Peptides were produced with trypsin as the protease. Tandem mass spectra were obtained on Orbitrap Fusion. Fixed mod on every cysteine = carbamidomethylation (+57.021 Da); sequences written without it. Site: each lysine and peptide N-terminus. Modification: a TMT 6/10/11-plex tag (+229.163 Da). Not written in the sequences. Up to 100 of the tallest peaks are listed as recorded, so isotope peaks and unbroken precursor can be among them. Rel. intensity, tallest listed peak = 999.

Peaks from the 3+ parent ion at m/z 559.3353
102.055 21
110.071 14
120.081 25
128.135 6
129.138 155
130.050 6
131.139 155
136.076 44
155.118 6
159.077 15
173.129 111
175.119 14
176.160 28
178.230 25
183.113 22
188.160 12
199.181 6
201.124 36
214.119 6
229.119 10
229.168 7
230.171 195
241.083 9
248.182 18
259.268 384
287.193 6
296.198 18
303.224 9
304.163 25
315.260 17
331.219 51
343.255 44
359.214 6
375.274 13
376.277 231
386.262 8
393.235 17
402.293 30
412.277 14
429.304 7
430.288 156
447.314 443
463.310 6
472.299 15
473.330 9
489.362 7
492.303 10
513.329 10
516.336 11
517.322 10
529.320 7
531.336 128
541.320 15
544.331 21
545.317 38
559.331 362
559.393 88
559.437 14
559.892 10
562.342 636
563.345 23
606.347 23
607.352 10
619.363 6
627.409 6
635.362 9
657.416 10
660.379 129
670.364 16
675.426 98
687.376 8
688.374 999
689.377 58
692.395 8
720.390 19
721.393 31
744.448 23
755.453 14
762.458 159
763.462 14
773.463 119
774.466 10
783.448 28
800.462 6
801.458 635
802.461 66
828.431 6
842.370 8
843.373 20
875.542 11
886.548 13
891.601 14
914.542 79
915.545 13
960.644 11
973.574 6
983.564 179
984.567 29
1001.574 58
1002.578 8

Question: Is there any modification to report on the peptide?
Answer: No.

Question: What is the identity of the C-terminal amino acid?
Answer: The residue is lysine (K).

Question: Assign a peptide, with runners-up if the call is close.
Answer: TVEELISLDAK
How sure: 99%

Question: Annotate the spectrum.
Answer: 376.277 [y1], 447.314 [y2], 562.342 [y3], 675.426 [y4], 762.458 [y5], 875.542 [y6], 331.219 [b1], 430.288 [b2], 688.374 [b4], 801.458 [b5], 914.542 [b6], 1001.574 [b7], 429.304 [y2-18], 544.331 [y3-18], 545.317 [y3-17], 657.416 [y4-18], 744.448 [y5-18], 412.277 [b2-18], 541.320 [b3-18], 670.364 [b4-18], 783.448 [b5-18], 983.564 [b7-18], 303.224 [a1], 402.293 [a2], 531.336 [a3], 660.379 [a4], 773.463 [a5], 886.548 [a6], 973.574 [a7], 173.129 [internal IS-28], 183.113 [internal IS-18], 201.124 [internal IS], 229.119 [internal VE], 102.055 [imm. E], 230.171 [whole tag], 128.135 [tag reporter], 129.138 [tag reporter], 131.139 [tag reporter], 563.345 [y3 13C], 689.377 [b4 13C], 763.462 [y5 13C], 774.466 [a5 13C], 802.461 [b5 13C], 915.545 [b6 13C], 984.567 [b7-18 13C], 1002.578 [b7 13C]

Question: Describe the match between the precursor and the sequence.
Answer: The deviation from the calculated m/z of 559.3343 is +1.9 ppm.

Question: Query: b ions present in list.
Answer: b1, b2, b4, b5, b6 and b7.

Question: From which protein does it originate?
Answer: Manganese-dependent inorganic pyrophosphatase (ppaC, P37487), residues 195 to 205.